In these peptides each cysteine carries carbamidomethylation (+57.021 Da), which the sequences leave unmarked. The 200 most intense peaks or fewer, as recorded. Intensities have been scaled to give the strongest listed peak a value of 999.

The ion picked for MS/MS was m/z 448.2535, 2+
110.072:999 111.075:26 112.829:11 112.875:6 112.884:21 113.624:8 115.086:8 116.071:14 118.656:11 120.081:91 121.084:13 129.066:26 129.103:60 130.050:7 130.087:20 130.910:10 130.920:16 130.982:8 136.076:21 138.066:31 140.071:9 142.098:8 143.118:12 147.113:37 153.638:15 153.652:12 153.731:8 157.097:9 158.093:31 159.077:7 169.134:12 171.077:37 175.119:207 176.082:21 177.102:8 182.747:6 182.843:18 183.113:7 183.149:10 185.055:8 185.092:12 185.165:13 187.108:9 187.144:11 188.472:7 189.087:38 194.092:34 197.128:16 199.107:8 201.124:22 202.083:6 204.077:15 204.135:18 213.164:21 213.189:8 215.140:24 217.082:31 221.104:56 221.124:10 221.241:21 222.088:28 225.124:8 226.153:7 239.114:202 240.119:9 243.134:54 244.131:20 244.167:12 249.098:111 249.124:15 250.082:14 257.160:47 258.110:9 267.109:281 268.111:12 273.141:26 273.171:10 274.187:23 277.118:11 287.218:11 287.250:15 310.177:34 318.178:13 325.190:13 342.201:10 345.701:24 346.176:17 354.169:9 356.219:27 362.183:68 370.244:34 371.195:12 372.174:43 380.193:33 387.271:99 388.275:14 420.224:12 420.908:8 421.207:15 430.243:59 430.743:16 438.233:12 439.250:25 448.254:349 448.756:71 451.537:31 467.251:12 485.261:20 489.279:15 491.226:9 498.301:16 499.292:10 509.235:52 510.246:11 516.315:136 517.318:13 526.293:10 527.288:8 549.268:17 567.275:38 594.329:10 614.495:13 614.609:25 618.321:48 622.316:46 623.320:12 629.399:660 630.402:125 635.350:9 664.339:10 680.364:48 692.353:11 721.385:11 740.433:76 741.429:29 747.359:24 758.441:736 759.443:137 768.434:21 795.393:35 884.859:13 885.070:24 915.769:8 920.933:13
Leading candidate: HEIELVR 0.99
Mods: none
Theoretical neutral mass: 894.4923 Da
Precursor mass error: +0.1 ppm
Share of listed intensity explained: 72%
Taxon: Saccharomyces cerevisiae
Observed mass: 894.492 Da
Specificity: one end was not made by the enzyme
Order taken from the database: none
What each peak is:
ion	m/z
H immonium	110.072
H immonium isotope	111.075
y1-NH3	158.093
y1	175.119
int(EI-CO)	215.140
int(EI-H2O)	225.124
a2	239.114
a2 isotope	240.119
int(EI)	243.134
b2-H2O	249.098
y2-NH3	257.160
b2	267.109
b2 isotope	268.111
y2	274.187
int(ELV)	342.201
int(EIE-H2O)	354.169
int(IEL)	356.219
b3-H2O	362.183
y3-NH3	370.244
int(EIE)	372.174
b3	380.193
y3	387.271
y3 isotope	388.275
precursor-H2O^2+	439.250
precursor^2+	448.254
precursor^2+ isotope	448.756
int(EIEL)	485.261
b4-H2O	491.226
y4-H2O	498.301
y4-NH3	499.292
b4	509.235
y4	516.315
y4 isotope	517.318
a5	594.329
b5	622.316
b5 isotope	623.320
y5	629.399
y5 isotope	630.402
b6	721.385
y6-H2O	740.433
y6	758.441
y6 isotope	759.443

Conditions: The biological source of the sample is Saccharomyces cerevisiae. Recorded for this sample: material: affinity-purified protein complexes from cell lysate; medium: YPD rich medium; time: grown to OD600 1.0; extract: anti-FLAG or IgG bead affinity purification, on-bead trypsin digest. Protease used: trypsin. Setup: Q Exactive HF, HCD.